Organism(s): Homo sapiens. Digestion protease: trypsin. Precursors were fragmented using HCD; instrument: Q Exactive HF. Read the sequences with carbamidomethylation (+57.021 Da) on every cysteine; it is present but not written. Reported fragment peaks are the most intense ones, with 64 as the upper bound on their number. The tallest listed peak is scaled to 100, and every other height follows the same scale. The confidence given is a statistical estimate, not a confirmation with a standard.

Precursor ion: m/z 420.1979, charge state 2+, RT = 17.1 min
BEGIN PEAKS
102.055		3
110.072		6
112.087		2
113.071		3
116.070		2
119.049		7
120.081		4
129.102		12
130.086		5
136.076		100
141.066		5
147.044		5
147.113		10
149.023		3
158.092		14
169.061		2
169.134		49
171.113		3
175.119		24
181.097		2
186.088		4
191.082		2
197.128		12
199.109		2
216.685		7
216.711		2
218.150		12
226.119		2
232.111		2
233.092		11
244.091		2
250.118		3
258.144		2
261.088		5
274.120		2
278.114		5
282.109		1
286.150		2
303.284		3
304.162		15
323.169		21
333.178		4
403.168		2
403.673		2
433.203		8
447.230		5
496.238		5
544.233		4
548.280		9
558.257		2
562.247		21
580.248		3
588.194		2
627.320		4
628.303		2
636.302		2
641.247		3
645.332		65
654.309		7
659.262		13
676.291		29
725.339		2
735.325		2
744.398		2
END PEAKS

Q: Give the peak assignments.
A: 129.102 y1-H2O, 130.086 y1-NH3, 136.076 immonium Y, 147.113 y1, 158.092 a2, 169.061 b2-NH3, 186.088 b2, 218.150 y2, 333.178 y3, 496.238 y4, 636.302 y6-H2O, 654.309 y6, 725.339 y7

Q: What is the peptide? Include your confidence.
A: NAGTYDAK (confidence 99%)

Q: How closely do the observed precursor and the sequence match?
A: Theoretical m/z = 420.1983, thus error = -1.0 ppm.

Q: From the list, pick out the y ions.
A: y1, y2, y3, y4, y6 and y7.